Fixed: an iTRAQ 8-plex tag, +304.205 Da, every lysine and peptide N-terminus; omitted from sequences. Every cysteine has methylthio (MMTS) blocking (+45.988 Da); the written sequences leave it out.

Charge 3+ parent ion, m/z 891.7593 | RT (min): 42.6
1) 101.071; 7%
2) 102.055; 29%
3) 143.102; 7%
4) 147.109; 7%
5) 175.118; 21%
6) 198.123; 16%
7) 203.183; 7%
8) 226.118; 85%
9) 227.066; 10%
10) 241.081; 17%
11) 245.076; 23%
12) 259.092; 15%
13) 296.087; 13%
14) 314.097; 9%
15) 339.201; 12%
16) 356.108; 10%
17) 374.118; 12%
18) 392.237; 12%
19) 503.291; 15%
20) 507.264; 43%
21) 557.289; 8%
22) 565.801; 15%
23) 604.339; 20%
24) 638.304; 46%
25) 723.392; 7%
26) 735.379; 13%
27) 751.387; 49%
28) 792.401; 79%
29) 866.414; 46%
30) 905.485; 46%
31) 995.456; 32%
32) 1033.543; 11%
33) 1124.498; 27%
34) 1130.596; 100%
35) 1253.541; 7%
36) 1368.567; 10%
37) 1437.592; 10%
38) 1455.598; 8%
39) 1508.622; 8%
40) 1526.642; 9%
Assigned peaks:
175.118  y1
503.291  y5
604.339  y6
392.237  b1
507.264  b2
638.304  b3
751.387  b4
866.414  b5
995.456  b6
1124.498  b7
1253.541  b8
1368.567  b9
1455.598  b10
1526.642  b11
1130.596  y11-NH3
565.801  y11-NH3^2+
1437.592  b10-H2O
1508.622  b11-H2O
723.392  a4
227.066  int DE-H2O
241.081  int EE-H2O
245.076  int DE
259.092  int EE
356.108  int DEE-H2O
374.118  int DEE
102.055  Imm-E
Possible peptides:
* SDMIDEEEDSAP[Oxidation]LIGM[Oxidation]TGGTLR (confident)
Modified residues: oxidation on P12 and oxidation on M16
Calculated mass: 2672.2464 Da
Mass error: +3.6 ppm
Share of listed intensity explained: 65%
Protein: Uncharacterized protein (T4D_873, A0A0V1FBN3)
Species: Trichinella pseudospiralis

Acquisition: Origin (species): Trichinella pseudospiralis. Protein cleavage by trypsin. Measurements were performed with Q Exactive as the instrument.